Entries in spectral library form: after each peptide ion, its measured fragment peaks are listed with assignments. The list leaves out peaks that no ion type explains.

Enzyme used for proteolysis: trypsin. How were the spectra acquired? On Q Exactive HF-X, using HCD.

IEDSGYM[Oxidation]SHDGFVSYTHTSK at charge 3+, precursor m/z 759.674
110.073	8	H immonium
129.104	10	y1-H2O
136.077	6	Y immonium
215.142	100	a2
243.137	68	b2
335.196	15	y3
358.165	19	b3
472.252	20	y4
573.309	21	y5
736.368	7	y6
823.406	24	y7
888.389	7	y15^2
916.910	15	y16^2
922.472	9	y8
960.430	25	y17^2
985.946	26	y18-CH4SO^2
1008.935	15	y18-H2O^2
1017.942	79	y18^2
1073.453	20	y19-H2O^2
1082.466	35	y19^2
1126.558	15	y10
Confidence: 99%